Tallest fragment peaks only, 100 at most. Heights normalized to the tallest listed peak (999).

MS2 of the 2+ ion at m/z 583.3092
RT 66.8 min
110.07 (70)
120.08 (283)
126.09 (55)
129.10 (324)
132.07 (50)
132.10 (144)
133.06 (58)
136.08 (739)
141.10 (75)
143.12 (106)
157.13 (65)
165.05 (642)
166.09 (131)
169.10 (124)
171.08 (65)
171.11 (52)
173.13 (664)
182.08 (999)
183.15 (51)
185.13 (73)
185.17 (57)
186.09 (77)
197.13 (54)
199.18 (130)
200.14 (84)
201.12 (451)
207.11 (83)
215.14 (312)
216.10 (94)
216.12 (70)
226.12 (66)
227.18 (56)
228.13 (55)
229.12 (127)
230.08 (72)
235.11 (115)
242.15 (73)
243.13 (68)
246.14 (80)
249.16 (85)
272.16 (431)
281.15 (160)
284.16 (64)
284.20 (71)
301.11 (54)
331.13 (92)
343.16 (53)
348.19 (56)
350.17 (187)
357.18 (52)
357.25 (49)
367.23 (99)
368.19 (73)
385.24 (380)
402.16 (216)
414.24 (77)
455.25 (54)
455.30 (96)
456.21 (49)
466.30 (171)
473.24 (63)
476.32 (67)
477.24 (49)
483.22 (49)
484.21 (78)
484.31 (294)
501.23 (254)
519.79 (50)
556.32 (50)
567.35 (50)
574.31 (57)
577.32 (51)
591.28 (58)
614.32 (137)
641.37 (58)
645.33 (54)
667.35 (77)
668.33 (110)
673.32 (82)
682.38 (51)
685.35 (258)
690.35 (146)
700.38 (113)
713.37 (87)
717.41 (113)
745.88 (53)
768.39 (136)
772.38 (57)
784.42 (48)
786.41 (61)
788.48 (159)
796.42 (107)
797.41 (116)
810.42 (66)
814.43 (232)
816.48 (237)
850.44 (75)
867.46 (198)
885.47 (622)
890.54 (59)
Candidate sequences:
* TVALVTDNAVY, very strong
PTMs: none
Elemental formula: C52H84N12O18
Theoretical neutral mass: 1164.6027 Da
Mass error: +1.0 ppm
Explained intensity: 49%
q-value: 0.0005
Protein: Clathrin heavy chain 1 (CLTC, Q00610)
Position in protein: 118-128
Species: Homo sapiens
Neutral mass: 1164.604 Da
Order not shown by the fragments: T1-V2, T6-D7
Peak identities: Imm-Y 136.08; int VA-CO 143.12; int AL-CO 157.13; int VA 171.11; a2 173.13; y1 182.08; int AL 185.13; int NA 186.09; b2 201.12; int DN 230.08; b3 272.16; y2 281.15; int VAL 284.20; int DNA 301.11; int TDN 331.13; a4 357.25; b4-H2O 367.23; b4 385.24; int TDNA 402.16; b5-H2O 466.30; b5 484.31; b6-H2O 567.35; precursor-H2O^2+ 574.31; b7-H2O 682.38; b7 700.38; b8-H2O 796.42; b8-NH3 797.41; b8 814.43; b9-H2O 867.46; b9 885.47

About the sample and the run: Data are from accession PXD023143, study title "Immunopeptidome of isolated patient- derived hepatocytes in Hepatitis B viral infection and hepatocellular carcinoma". In terms of species, the sample is from Homo sapiens. Experimental condition: extract: HLA-I bound peptides (immunoprecipitation). These peptides were analyzed without prior protease digestion. These are HCD spectra acquired on Orbitrap Fusion Lumos.